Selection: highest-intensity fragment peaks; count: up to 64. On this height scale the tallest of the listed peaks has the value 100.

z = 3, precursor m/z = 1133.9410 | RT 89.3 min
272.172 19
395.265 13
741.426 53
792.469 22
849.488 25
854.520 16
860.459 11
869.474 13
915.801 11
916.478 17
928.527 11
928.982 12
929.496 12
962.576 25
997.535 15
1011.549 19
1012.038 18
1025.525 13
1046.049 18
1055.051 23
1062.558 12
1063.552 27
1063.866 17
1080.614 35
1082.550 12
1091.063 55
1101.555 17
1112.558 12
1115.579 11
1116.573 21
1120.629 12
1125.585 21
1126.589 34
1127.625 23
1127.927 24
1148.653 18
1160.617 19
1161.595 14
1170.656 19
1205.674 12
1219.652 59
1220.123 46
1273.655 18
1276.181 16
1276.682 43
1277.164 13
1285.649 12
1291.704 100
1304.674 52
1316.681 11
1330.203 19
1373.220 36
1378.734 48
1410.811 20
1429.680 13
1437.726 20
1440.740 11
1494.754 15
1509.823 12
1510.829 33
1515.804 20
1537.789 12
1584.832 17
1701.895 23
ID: VLLSLEHGLWAPNLH[Carbamidomethyl]FHSPNPEIPALLDGR
Estimated probability: 70%
Measured neutral mass: 3398.801 Da
Peak identities:
741.43 → y7
854.52 → y8
1080.61 → y10
1291.70 → y12
1378.73 → y13
1515.80 → y14
928.98 → y16++
1091.06 → y19++
1126.59 → y20++
1219.65 → y21++
1276.18 → y22++
1304.67 → y23++
1373.22 → y24++
1437.73 → y25++
1537.79 → y27++
1025.53 → y27+++
792.47 → b7
849.49 → b8
962.58 → b9
1148.65 → b10
869.47 → b15++
1011.55 → b17++
1055.05 → b18++
1160.62 → b20++
1273.66 → b22++
1330.20 → b23++
1584.83 → b28++
1082.55 → y19-NH3++
395.27 → b4-H2O
860.46 → b15-H2O++
1046.05 → b18-H2O++
1127.93 → precursor-H2O+++
1276.68 → y22++ isotope

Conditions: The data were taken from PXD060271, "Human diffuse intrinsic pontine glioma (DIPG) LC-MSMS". organism=Homo sapiens. Recorded for this sample: material: cells; extract: anti-Flag immunoprecipitation. Protease for the digest: trypsin. Fragmentation was carried out by HCD, with Q Exactive HF as the instrument.